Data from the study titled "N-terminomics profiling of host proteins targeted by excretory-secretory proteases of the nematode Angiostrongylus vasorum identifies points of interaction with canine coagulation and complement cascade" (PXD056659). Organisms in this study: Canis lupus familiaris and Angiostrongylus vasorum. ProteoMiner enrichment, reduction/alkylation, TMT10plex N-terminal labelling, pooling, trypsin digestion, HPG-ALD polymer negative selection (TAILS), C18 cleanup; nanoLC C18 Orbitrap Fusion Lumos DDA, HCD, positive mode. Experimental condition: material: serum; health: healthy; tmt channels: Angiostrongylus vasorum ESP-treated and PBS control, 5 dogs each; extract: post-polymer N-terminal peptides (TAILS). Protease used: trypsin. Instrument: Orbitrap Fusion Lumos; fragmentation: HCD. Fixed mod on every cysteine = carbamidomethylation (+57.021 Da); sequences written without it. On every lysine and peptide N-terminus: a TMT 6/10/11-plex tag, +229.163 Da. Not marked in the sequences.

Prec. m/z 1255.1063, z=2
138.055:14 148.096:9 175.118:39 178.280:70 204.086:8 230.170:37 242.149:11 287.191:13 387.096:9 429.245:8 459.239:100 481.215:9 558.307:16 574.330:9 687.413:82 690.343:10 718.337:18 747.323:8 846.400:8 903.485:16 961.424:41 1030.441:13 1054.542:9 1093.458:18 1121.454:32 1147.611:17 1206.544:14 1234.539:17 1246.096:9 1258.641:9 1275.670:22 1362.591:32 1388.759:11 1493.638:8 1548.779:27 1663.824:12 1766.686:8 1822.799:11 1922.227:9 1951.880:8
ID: GGDVCQDCIQMITDIQTAVR, probability 99%
Modifications: only the fixed ones
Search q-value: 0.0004
Measured neutral mass: 2508.198 Da
Ion assignments: b3 = 459.24, y6 = 687.41, b7 = 961.42, y1 = 175.12, whole tag = 230.17, b8 = 1121.45, b10 = 1362.59, y13 = 1548.78, y11 = 1275.67, b5 = 718.34, a8 = 1093.46, b9 = 1234.54, y10 = 1147.61, b4 = 558.31, y8 = 903.49, a9 = 1206.54, b1 = 287.19, y14 = 1663.82, y12 = 1388.76, internal-IQ = 242.15, b14 = 1822.80, a5 = 690.34, p-H2O(2+) = 1246.10, y11-NH3 = 1258.64, y5 = 574.33, b11 = 1493.64, y4-NH3 = 429.25, b6 = 846.40